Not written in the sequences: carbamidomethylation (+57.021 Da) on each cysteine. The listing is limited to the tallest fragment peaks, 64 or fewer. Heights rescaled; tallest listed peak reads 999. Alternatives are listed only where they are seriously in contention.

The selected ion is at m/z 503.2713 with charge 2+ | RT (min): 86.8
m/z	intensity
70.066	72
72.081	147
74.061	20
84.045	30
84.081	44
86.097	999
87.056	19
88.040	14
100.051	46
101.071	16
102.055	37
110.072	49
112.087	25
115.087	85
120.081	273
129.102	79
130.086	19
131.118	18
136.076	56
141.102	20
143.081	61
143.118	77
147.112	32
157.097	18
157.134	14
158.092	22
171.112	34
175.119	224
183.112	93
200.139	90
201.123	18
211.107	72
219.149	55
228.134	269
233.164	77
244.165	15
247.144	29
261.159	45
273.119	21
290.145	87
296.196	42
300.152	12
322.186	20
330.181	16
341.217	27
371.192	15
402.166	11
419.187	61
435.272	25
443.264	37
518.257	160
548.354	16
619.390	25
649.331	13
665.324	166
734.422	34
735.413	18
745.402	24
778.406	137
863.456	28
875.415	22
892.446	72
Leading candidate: INLFVEDR, probability 99%
Chemical formula: C45H72N12O14
Calculated mass: 1004.5291 Da
Observed mass: 1004.528 Da
Annotation:
- 175.119: y1
- 290.145: y2
- 419.187: y3
- 518.257: y4
- 665.324: y5
- 778.406: y6
- 892.446: y7
- 228.134: b2
- 341.217: b3
- 158.092: y1-NH3
- 273.119: y2-NH3
- 211.107: b2-NH3
- 200.139: a2
- 219.149: int(FV-CO)
- 233.164: int(LF-CO)
- 247.144: int(FV)
- 261.159: int(LF)
- 72.081: imm(V)
- 84.045: imm(E-H2O)
- 86.097: imm(L/I)
- 87.056: imm(N)
- 88.040: imm(D)
- 102.055: imm(E)
- 112.087: imm(R-NH3)
- 120.081: imm(F)

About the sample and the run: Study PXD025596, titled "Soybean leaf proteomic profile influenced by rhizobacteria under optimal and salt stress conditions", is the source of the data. The sample material stems from Glycine max. Experimental condition: material: leaf; setting: growth chamber, vermiculite; time: 28 days after planting. Proteins were proteolysed with trypsin. The measurements were made on Q Exactive HF.